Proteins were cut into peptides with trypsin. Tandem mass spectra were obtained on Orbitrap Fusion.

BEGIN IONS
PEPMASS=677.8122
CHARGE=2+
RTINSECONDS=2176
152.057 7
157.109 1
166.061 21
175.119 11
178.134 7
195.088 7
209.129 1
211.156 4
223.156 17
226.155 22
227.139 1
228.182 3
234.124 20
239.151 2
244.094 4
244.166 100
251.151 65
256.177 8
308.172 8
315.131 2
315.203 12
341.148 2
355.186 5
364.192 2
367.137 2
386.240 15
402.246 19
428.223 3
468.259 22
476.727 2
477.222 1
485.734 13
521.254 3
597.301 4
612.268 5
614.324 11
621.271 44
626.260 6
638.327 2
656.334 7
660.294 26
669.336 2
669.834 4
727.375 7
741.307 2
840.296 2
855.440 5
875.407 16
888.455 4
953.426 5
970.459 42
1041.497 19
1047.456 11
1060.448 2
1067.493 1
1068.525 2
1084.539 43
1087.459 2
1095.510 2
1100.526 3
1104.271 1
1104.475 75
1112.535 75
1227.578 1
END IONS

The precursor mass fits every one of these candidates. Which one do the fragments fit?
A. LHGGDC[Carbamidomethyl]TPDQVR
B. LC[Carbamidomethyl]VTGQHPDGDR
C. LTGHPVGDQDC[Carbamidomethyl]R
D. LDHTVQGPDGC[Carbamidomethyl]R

A

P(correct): 0.99
Assigned peaks: 157.11 y1-H2O | 175.12 y1 | 223.16 a2 | 251.15 b2 | 308.17 b3 | 341.15 internal PDQ | 367.14 internal HGGD | 402.25 y3 | 597.30 y5-NH3 | 612.27 y11-H2O²⁺ | 614.32 y5 | 621.27 y11²⁺ | 875.41 y7 | 1047.46 y9 | 1087.46 y10-NH3 | 1104.48 y10
Likely interfering peptide: RVPDTSAQDAAPK/2 at m/z 678.35, with 244.17 y2 | 256.18 b2 | 315.20 y3 | 386.24 y4 | 468.26 b4 | 656.33 b6 | 727.38 b7 | 970.46 b9 | 1041.50 b10 | 1100.53 y11 | 1112.54 b11